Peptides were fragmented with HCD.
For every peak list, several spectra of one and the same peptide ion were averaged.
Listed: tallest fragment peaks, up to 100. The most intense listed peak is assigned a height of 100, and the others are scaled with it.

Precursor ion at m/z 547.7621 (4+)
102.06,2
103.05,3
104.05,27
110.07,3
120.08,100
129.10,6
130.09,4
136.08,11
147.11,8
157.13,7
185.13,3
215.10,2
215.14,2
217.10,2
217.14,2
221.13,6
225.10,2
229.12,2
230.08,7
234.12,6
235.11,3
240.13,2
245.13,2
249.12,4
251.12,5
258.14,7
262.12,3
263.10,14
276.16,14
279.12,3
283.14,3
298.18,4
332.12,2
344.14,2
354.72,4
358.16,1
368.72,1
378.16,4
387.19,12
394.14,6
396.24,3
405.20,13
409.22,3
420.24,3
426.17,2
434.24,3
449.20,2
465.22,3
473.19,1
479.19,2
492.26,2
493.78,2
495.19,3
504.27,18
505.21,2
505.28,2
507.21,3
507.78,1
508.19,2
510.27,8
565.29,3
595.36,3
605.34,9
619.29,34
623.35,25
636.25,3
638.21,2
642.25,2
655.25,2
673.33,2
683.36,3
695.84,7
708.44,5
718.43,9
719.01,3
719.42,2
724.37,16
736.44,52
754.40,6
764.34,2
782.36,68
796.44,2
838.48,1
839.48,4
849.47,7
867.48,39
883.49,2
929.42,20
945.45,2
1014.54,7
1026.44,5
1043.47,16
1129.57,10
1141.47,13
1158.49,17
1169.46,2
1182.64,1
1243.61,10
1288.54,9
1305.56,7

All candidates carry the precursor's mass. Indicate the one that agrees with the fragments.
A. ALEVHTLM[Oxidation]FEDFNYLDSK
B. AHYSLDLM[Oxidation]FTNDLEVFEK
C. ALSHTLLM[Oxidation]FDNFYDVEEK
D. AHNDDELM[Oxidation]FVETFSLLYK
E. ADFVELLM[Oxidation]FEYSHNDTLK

It's C: ALSHTLLM[Oxidation]FDNFYDVEEK.

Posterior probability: 0.99
Fragment assignments: y1 at 147.11, y2 at 276.16, y3 at 405.20, y4 at 504.27, y5 at 619.29, y6 at 782.36, y7 at 929.42, y7^2 at 465.22, y8 at 1043.47, y9 at 1158.49, y10 at 1305.56, b2 at 185.13, b4 at 409.22, b5 at 510.27, b6 at 623.35, b7 at 736.44, b7^2 at 368.72, y1-H2O at 129.10, y1-NH3 at 130.09, y2-H2O at 258.14, y3-H2O at 387.19, y6-H2O at 764.34, y8-NH3 at 1026.44, y9-NH3 at 1141.47, y10-NH3 at 1288.54, b5-H2O at 492.26, b6-H2O at 605.34, b7-H2O at 718.43, a2 at 157.13, a6 at 595.36, a7 at 708.44, DV internal at 215.10, TL internal at 215.14, SH internal at 225.10, VE internal at 229.12, DN internal at 230.08, NF-CO internal at 234.12, FD-CO internal at 235.11, NF internal at 262.12, FD internal at 263.10, DVE internal at 344.14, VEE internal at 358.16, YDV internal at 378.16, FYD internal at 426.17, DVEE internal at 473.19, YDVE internal at 507.21, imm(E) at 102.06, imm(M) at 104.05, imm(H) at 110.07, imm(F) at 120.08, imm(Y) at 136.08, b7-H2O iso1 at 719.42